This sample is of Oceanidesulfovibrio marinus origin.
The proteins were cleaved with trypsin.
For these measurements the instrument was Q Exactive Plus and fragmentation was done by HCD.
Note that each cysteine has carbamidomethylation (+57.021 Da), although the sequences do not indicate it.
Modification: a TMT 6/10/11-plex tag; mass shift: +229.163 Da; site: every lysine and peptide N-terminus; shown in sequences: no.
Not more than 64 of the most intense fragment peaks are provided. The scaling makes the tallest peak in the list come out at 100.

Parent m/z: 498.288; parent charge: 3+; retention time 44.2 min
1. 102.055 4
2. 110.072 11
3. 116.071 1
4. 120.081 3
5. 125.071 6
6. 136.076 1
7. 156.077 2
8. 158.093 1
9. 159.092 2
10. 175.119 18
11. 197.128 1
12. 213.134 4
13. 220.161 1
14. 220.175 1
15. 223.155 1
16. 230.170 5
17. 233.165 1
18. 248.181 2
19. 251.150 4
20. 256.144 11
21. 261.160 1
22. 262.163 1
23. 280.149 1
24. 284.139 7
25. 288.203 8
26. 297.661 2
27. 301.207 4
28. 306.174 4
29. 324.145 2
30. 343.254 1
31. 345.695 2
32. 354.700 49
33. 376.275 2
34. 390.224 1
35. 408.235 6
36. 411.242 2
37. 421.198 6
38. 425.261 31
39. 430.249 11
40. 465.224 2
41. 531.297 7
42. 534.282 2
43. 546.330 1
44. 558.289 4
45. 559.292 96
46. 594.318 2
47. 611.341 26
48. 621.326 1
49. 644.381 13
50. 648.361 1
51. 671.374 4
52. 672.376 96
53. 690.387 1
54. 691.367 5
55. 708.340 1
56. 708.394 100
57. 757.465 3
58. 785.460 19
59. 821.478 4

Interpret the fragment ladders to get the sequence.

Charge 3+ and m/z 498.288 put the neutral mass of the precursor at 1491.842 Da.

y-ion ladder, read starting at the C-terminus, from H2O plus a proton (19.018):
y1 175.119: +156.101 = R
y2 288.203: +113.084 = L/I
y3 425.261: +137.058 = H
y4 611.341: +186.080 = W
y5 708.394: +97.053 = P
y6 821.478: +113.084 = L/I
What is left from the last y ion to MH+: 671.37 = residues not identified by this step

b series (read from the N-terminus; start 1.007, a proton):
b1 301.207: +300.200 = A with the terminal +229.16
b2 430.249: +129.042 = E
b3 559.292: +129.043 = E
b4 672.376: +113.084 = L/I
b5 785.460: +113.084 = L/I

Matched peptide: AEELLPWHLR. Calculated mass: 1491.840 Da. The mass differences alone cannot distinguish L from I.

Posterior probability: 0.99
Explained peaks: 708.394 y5; 672.376 b4; 559.292 b3; 354.700 y5++; 425.261 y3; 611.341 y4; 785.460 b5; 175.119 y1; 644.381 a4; 430.249 b2; 110.072 immonium H; 256.144 internal-PW-CO; 288.203 y2; 284.139 internal-PW; 531.297 a3; 408.235 y3-NH3; 421.198 internal-PWH; 691.367 y5-NH3; 230.170 whole tag; 213.134 y3++; 301.207 b1; 821.478 y6; 251.150 internal-HL; 306.174 y4++; 102.055 immonium E; 757.465 a5; 324.145 internal-WH; 534.282 internal-LPWH; 297.661 y4-NH3++; 159.092 immonium W; 411.242 y6++; 594.318 y4-NH3; 158.093 y1-NH3; 223.155 internal-HL-CO